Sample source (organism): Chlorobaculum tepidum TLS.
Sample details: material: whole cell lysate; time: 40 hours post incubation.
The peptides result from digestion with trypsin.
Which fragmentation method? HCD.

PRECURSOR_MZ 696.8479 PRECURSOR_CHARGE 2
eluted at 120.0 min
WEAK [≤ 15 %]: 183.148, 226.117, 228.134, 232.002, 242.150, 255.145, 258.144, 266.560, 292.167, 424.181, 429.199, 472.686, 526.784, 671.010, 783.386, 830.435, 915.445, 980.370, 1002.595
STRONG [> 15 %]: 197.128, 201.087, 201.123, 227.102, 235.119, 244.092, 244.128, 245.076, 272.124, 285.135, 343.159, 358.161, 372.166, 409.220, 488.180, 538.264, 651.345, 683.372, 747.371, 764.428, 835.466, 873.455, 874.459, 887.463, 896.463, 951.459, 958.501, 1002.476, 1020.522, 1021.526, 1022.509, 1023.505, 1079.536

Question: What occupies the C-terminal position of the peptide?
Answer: Arginine, R.

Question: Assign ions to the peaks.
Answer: 409.220 (y3) | 538.264 (y4) | 651.345 (y5) | 764.428 (y6) | 835.466 (y7) | 1079.536 (y9) | 201.087 (b2) | 429.199 (b4)

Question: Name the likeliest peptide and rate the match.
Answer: AEIDEALIEAYR
Confidence: 0.90

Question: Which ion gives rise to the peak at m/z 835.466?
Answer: m/z 835.466 is identified as y7, representing the last 7 residues (ALIEAYR), charge 1+.